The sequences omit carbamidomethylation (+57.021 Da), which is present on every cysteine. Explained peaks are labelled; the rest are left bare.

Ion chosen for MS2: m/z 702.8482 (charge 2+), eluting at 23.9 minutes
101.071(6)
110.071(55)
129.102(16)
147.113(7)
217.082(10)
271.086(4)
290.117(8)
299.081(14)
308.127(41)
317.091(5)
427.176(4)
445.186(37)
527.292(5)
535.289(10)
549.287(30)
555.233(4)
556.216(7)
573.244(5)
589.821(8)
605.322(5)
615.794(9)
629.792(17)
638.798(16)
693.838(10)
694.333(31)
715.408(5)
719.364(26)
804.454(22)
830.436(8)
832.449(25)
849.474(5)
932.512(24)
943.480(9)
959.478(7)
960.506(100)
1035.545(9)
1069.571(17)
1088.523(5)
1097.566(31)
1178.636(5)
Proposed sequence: no peptide assigned

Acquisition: Sampled organism(s): Homo sapiens. Conditions of this sample: material: right atrium biopsy; clinical group: mitral valve regurgitation; fraction: 5. The digest was prepared with trypsin. The peptide ions were fragmented by HCD; the mass spectrometer was Q Exactive.